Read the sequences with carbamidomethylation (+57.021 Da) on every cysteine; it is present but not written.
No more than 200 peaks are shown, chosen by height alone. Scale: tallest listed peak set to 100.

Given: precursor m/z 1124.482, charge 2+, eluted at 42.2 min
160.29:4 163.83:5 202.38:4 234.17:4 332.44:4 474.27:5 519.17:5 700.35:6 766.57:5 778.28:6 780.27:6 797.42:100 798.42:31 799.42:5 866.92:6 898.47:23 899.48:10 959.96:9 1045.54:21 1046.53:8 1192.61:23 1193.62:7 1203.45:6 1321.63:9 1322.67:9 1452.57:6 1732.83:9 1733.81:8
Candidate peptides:
#1 EFDQM(ox)EMEFFTPPELADR (75%)
#2 EFDQMEM(ox)EFFTPPELADR (15%)
The doubt is over which residue is modified.
Protein: Glycine--tRNA ligase (glyQS, A0A0D8FUN0); Residues: 191-208; Measured neutral mass: 2246.949 Da
Identified fragments for the first candidate: {"474.27": "y4", "778.28": "b6-H2O", "797.42": "y7", "798.42": "y7 13C", "799.42": "y7 13C2", "898.47": "y8", "1045.54": "y9", "1192.61": "y10"}

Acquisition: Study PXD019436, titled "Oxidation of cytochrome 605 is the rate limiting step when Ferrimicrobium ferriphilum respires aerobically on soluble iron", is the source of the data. Species: Ferrimicrobium acidiphilum DSM 19497. Recorded for this sample: strain: DSM 19497; material: cells. Protease: trypsin. Precursors were fragmented using HCD; instrument: Orbitrap Fusion.